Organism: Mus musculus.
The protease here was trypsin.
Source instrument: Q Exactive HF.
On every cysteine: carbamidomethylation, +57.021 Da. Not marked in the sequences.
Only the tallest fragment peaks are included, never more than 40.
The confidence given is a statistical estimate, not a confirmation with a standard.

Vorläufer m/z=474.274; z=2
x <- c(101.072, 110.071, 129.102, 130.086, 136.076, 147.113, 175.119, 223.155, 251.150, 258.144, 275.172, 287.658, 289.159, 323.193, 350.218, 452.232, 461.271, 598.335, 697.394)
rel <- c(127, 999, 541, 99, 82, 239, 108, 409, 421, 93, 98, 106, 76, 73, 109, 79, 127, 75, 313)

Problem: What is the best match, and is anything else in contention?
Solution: HLVHSVQK
Certainty: 99%

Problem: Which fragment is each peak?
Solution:
101.07	immonium Q
110.07	immonium H
129.10	y1-H2O
130.09	y1-NH3
147.11	y1
223.16	a2
251.15	b2
258.14	y2-NH3
275.17	y2
287.66	b5^2
350.22	b3
461.27	y4
598.34	y5
697.39	y6